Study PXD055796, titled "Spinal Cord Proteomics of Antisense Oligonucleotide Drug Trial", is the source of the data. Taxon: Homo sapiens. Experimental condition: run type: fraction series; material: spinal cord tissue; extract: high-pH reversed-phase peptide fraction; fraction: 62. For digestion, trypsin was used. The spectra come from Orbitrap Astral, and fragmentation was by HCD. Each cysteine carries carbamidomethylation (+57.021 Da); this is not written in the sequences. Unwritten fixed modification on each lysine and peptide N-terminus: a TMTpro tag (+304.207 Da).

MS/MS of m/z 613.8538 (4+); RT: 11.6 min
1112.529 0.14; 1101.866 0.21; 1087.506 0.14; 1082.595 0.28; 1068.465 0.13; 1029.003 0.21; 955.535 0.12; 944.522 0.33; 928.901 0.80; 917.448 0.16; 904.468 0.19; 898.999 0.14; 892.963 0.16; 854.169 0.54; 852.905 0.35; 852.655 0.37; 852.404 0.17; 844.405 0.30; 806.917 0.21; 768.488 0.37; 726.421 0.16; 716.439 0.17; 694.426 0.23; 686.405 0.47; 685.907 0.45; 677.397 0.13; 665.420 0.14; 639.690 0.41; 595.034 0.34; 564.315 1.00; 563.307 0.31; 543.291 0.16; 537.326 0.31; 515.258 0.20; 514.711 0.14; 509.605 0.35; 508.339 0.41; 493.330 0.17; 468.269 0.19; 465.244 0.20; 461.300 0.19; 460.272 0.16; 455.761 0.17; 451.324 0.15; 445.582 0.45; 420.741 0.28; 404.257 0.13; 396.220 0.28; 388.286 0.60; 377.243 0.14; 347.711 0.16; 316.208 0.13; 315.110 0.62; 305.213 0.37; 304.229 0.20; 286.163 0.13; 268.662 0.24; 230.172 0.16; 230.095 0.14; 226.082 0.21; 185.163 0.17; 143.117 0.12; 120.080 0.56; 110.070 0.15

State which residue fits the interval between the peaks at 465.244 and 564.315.
The step is 99.071; valine (V) has residue mass 99.068 and matches it.

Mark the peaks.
{"y1": 451.324, "y2": 508.339, "y4": 768.488, "y7": 1082.595, "b1": 465.244, "b2": 564.315, "b3": 677.397, "b6 2+": 685.907, "int. PCG": 315.110, "Imm-F": 120.080, "tag ion": 305.213, "b6 2+ isotope": 686.405}

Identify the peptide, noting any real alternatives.
CVLNFKPCGLFGK 99%

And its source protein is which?
Oxysterol-binding protein-related protein 1 (OSBPL1A, Q9BXW6), residues 739 to 751.